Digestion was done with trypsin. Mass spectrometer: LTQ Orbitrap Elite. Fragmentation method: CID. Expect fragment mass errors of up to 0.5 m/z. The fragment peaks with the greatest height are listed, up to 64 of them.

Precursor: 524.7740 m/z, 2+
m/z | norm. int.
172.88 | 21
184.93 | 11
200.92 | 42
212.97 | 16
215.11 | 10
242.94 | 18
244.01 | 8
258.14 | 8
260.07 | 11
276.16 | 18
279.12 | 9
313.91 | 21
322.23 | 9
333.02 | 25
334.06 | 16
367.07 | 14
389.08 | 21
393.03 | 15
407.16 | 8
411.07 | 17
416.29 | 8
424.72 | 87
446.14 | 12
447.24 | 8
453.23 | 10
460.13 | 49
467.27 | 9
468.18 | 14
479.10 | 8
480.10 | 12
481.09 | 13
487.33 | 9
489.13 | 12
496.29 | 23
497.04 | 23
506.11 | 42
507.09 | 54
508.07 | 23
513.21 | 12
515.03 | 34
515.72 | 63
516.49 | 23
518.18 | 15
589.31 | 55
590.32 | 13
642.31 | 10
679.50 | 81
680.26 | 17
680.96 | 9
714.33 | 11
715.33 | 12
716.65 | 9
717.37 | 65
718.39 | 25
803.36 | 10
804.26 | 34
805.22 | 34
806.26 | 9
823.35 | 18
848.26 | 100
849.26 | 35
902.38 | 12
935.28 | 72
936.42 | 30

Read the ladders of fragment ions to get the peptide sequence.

Since the precursor at m/z 524.7740 has charge 2+, its neutral mass is 1047.533 Da.

y ions, from the C-terminus, starting at water plus a proton (19.018):
y2 276.16: +257.14 = possibly A + W, or C(+57.02) + P, or E + K/Q, or R + T
y3 389.08: +112.92 = L/I
y4 460.13: +71.05 = A
y5 589.31: +129.18 = E
y6 717.37: +128.06 = K/Q
y7 848.26: +130.89 = M
y8 935.28: +87.02 = S
From the last y ion up to MH+: 113.26 = L/I

Start at 1.007 (a proton) and follow the b series from the N-terminus:
b2 200.92: +199.91 = possibly A + E, or L/I + S, or T + V
b ion 902.38: +701.46 = a gap of unknown composition
Difference between MH+ less water and the last b ion: 128.15 = K/Q

Across the two ladders, b 902.38 to the complement of y 276.16: 128.99 = E

The spectrum is assigned to ISMQEALEK, calculated mass 1047.527 Da. Caveat: nothing in these steps tells L from I or K from Q.

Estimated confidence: 99%
Assigned peaks: {"200.92": "b(2)", "276.16": "y(2)", "389.08": "y(3)", "424.72": "y(7)++", "460.13": "y(4)", "468.18": "y(8)++", "515.72": "precursor-H2O++", "589.31": "y(5)", "590.32": "y(5) isotope", "717.37": "y(6)", "718.39": "y(6) isotope", "848.26": "y(7)", "849.26": "y(7) isotope", "902.38": "b(8)", "935.28": "y(8)", "936.42": "y(8) isotope"}